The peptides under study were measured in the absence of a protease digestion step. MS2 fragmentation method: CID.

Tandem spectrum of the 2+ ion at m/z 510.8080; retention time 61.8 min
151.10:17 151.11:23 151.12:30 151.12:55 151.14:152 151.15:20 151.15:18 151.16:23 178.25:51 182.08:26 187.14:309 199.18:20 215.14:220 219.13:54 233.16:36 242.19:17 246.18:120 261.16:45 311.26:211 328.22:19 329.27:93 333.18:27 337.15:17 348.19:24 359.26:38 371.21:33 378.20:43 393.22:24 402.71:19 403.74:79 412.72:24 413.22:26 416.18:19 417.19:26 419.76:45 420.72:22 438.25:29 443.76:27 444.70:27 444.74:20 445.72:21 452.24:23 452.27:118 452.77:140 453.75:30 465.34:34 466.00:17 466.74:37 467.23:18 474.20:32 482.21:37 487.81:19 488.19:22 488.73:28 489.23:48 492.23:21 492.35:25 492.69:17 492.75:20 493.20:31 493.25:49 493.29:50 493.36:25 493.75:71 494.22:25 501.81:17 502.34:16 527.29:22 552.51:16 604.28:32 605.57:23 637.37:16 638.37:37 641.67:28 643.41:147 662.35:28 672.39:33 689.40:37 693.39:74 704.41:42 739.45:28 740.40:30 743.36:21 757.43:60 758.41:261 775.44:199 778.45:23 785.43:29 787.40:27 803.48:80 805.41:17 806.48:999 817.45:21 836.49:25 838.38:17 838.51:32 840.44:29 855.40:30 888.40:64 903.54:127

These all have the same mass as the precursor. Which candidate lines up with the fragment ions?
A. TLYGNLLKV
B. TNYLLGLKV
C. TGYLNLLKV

A (TLYGNLLKV). Count of matched b and y ions: 10 for A, 6 for B and 6 for C.

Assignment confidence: 0.99
Peak assignments:
* 246.18 = y2
* 359.26 = y3
* 643.41 = y6
* 806.48 = y7
* 403.74 = y7(2+)
* 215.14 = b2
* 378.20 = b3
* 662.35 = b6
* 775.44 = b7
* 452.27 = b8(2+)
* 757.43 = b7-18
* 758.41 = b7-17
* 443.76 = b8-17(2+)
* 187.14 = a2
* 242.19 = internal LK